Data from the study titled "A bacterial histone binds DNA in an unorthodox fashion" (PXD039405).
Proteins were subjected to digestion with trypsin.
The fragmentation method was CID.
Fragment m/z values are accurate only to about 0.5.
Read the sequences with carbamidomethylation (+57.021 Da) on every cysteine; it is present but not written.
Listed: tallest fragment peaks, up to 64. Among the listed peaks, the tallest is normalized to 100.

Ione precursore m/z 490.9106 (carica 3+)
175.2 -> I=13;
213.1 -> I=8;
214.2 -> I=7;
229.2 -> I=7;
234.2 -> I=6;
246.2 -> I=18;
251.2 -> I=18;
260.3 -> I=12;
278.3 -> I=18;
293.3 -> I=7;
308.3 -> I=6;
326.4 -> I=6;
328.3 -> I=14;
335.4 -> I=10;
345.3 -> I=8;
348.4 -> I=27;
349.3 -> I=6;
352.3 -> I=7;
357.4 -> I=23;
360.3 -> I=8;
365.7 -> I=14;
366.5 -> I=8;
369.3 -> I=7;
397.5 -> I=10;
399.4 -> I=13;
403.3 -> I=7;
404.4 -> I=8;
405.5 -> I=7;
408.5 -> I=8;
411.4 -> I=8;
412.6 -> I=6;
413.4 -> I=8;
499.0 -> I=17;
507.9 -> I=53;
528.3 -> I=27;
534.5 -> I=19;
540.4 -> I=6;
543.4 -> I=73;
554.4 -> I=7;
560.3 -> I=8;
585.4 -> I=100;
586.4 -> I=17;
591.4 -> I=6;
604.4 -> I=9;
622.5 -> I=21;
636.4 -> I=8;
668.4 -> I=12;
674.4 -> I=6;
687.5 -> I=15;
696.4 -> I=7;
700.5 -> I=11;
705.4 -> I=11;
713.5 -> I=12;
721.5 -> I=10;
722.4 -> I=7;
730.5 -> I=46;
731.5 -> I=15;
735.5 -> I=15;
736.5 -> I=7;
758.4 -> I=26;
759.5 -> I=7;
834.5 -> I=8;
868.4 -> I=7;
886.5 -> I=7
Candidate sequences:
1) GGGRPDFAQGAAPNR (confidence 0.99)
Mass error: -1.6 ppm | Source protein: Alanine--tRNA ligase (alaS, P61698) | Location: 877-891
Peak labels:
175.2 y1+ +R
229.2 y4++ +APN
528.3 y5+ +A
585.4 y6+ +G
293.3 y6++
713.5 y7+ +Q
357.4 y7++
328.3 b4+
213.1 b5++ +P
540.4 b6+ +D
687.5 b7+ +F
758.4 b8+ +A
886.5 b9+ +Q
507.9 b11++ +GA
543.4 b12++ +A
369.3 y3-NH3+
696.4 y7-NH3+
335.4 b7-H2O++
868.4 b9-H2O+
499.0 b11-H2O++
534.5 b12-H2O++
586.4 y6+ isotope
759.5 b8+ isotope